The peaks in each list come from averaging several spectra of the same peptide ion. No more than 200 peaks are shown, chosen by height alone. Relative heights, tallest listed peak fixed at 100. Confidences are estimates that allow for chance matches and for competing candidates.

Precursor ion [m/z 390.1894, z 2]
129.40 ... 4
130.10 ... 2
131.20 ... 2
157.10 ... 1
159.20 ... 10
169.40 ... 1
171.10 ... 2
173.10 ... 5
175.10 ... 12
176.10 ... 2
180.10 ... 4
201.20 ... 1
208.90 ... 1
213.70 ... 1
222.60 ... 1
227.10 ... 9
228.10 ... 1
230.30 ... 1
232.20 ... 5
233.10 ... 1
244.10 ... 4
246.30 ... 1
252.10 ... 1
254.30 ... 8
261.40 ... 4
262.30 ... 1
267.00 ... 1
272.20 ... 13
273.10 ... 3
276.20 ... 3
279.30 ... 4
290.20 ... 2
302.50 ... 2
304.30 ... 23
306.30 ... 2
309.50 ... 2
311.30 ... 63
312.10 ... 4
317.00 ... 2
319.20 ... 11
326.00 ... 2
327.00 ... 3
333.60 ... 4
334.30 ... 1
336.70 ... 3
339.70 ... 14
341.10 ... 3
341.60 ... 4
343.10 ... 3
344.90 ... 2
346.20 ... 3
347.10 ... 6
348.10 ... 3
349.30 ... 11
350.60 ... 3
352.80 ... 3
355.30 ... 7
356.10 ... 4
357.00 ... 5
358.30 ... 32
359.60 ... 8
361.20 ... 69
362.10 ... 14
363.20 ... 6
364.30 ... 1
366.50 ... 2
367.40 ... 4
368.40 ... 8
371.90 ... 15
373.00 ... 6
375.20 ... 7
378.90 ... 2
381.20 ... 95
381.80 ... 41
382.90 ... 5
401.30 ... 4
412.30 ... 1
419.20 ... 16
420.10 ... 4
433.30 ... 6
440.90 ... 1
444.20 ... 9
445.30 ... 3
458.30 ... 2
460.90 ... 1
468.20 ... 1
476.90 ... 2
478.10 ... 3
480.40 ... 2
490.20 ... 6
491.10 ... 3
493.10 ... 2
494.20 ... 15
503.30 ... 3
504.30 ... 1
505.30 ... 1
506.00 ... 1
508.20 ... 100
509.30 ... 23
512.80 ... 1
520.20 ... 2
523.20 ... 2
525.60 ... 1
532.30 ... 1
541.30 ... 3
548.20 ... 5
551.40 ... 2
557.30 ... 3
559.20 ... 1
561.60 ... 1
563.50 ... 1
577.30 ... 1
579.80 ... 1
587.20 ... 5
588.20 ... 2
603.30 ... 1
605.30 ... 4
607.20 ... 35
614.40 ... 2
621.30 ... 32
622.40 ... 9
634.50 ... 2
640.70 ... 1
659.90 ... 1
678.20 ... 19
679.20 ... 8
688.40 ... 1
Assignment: TGLM[Oxidation]GER [99%]
Mods: oxidation on M4; Formula: C30H54N10O12S; Theoretical neutral mass: 778.3643 Da; Source protein: Alkyl hydroperoxide reductase subunit F (ahpF, P35340); Residues: 238-244; Taxon: Escherichia coli; Order not fixed by the main ion series: none
Annotation: 508.20 is y4 | 381.20 is parent-H2O++ | 361.20 is y3 | 311.30 is y5++ | 621.30 is y5 | 304.30 is y2 | 509.30 is y4 isotope | 678.20 is y6 | 419.20 is b4 | 362.10 is y3 isotope | 339.70 is y6++ | 272.20 is b3 | 175.10 is y1 | 159.20 is b2 | 622.40 is y5 isotope | 679.20 is y6 isotope | 490.20 is y4-H2O | 605.30 is b6 | 244.10 is a3 | 420.10 is b4 isotope | 458.30 is b5-H2O

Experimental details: Sample from Escherichia coli. Spectra were acquired by CID fragmentation. Fragment m/z values are accurate only to about 0.5.